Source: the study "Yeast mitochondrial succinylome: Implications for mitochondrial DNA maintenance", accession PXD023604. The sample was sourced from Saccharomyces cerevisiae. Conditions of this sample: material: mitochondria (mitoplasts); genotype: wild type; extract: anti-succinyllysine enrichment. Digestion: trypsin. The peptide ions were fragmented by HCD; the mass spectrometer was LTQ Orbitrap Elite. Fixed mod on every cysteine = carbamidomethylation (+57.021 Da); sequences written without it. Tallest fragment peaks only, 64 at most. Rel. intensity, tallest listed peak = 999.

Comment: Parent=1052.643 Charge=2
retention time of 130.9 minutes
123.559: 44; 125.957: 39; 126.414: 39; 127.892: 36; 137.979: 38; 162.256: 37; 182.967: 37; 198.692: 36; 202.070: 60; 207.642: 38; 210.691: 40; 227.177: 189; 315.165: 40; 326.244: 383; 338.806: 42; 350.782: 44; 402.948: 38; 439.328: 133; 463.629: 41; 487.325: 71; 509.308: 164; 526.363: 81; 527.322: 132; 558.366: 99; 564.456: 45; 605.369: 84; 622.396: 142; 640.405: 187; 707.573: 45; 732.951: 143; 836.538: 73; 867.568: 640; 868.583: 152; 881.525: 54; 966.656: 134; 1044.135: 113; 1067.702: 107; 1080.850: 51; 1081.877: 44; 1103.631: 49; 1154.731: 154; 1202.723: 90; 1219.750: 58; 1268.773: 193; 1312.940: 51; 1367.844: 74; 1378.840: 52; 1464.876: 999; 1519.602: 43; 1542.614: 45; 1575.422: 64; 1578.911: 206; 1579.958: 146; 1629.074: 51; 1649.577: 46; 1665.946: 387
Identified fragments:
487.325 → y4
558.366 → y5 +A
867.568 → y8 +PIV
966.656 → y9 +V
1067.702 → y10 +T
1154.731 → y11 +S
1268.773 → y12 +N
1367.844 → y13 +V
1464.876 → y14 +P
732.951 → y14++
1578.911 → y15 +N
1665.946 → y16 +S
227.177 → b2 +IL
326.244 → b3 +V
439.328 → b4 +I
526.363 → b5 +S
640.405 → b6 +N
836.538 → b8 +PV
881.525 → y17-NH3++
622.396 → b6-H2O
1044.135 → parent-NH3++
315.165 → internal ISN
509.308 → internal PIVAQ
Plausible peptides:
  ILVISNPVNSTVPIVAQVLK - 0.99
PTMs: none | Bonds covered: 13 of 19 | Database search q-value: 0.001 | Protein match: Malate dehydrogenase, mitochondrial (MDH1, P17505) | Measured neutral mass: 2103.271 Da